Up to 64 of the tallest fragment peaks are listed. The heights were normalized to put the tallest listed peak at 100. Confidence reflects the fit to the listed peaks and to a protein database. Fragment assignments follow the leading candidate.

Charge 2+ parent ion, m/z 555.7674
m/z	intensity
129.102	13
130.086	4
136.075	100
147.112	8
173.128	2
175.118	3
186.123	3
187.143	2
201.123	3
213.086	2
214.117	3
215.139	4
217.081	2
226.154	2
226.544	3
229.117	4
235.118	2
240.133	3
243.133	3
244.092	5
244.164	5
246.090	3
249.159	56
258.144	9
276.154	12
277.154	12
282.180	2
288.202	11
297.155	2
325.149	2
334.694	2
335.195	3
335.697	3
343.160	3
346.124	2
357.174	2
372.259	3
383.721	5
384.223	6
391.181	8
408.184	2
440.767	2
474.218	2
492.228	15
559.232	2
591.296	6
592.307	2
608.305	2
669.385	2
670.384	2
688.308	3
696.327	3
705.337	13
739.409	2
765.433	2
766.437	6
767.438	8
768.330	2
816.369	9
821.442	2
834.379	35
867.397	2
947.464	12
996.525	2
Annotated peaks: 136.075: imm(Y), 249.159: a_2, 834.379: y_7, 492.228: y_4, 129.102: y_1-18, 705.337: y_6, 277.154: b_2, 947.464: y_8, 276.154: y_2, 258.144: y_2-18, 816.369: y_7-18, 391.181: y_3, 147.112: y_1, 591.296: y_5, 244.092: int EN, 215.139: int LE-28, 130.086: y_1-17, 201.123: int VT, 214.117: int NV, 688.308: y_6-17, 343.160: int ENV, 243.133: int LE, 186.123: int NV-28, 325.149: int ENV-18, 474.218: y_4-18, 173.128: int VT-28, 357.174: int LEN, 217.081: int TD, 346.124: int TDE
Proposed peptide: YLENVTDEK, probability 0.99
Mods: none; Molecular formula: C48H75N11O19; Monoisotopic mass: 1109.5241 Da; Share of listed intensity explained: 76%; Cleavages seen: 8 of 8; Measured neutral mass: 1109.520 Da; Stretches of unproven order: none

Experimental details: Source species: Fervidobacterium pennivorans DSM 9078. Conditions of this sample: strain: DSM 9078; genome: CP003260. The protease used was trypsin. Acquisition was done on Orbitrap Exploris 480.